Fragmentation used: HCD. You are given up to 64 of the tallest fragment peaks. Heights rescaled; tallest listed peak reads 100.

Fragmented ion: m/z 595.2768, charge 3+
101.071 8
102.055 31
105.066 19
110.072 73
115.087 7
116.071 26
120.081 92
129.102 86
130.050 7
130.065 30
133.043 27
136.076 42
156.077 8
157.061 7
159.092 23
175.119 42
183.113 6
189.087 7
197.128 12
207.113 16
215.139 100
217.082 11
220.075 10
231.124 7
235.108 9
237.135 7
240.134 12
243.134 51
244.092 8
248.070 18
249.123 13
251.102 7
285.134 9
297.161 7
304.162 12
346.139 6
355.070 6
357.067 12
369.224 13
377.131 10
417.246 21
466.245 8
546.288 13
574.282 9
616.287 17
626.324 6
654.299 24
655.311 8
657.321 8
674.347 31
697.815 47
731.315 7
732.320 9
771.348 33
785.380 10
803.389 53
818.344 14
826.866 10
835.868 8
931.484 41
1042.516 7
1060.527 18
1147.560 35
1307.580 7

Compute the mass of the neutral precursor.
1782.809 Da, from (m/z − 1.00728) × 3.

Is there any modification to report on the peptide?
Yes (carbamidomethylation on C5).

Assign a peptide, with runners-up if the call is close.
LEFSC[Carbamidomethyl]SEKEQEIER
Conf.: almost certain, 99%

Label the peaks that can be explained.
[(101.071, "Imm-Q"), (102.055, "Imm-E"), (120.081, "Imm-F"), (133.043, "Imm-C(cam)"), (175.119, "y1"), (189.087, "internal SE-CO"), (207.113, "internal FS-CO"), (215.139, "a2"), (217.082, "internal SE"), (220.075, "internal SC[Carbamidomethyl]-CO"), (235.108, "internal FS"), (243.134, "b2"), (248.070, "internal SC[Carbamidomethyl]"), (304.162, "y2"), (417.246, "y3"), (466.245, "y7^2"), (546.288, "y4"), (574.282, "y9^2"), (654.299, "y10^2"), (657.321, "y5-NH3"), (674.347, "y5"), (697.815, "y11^2"), (732.320, "b12-NH3^2"), (771.348, "y12^2"), (785.380, "y6-H2O"), (803.389, "y6"), (826.866, "y13-H2O^2"), (835.868, "y13^2"), (931.484, "y7"), (1042.516, "y8-H2O"), (1060.527, "y8"), (1147.560, "y9"), (1307.580, "y10")]

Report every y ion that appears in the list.
y1, y2, y3, y4, y5, y6, y7, y8, y9, y10, y11, y12 and y13.

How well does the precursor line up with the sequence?
Referenced to the computed m/z of 595.2771, the error is -0.5 ppm.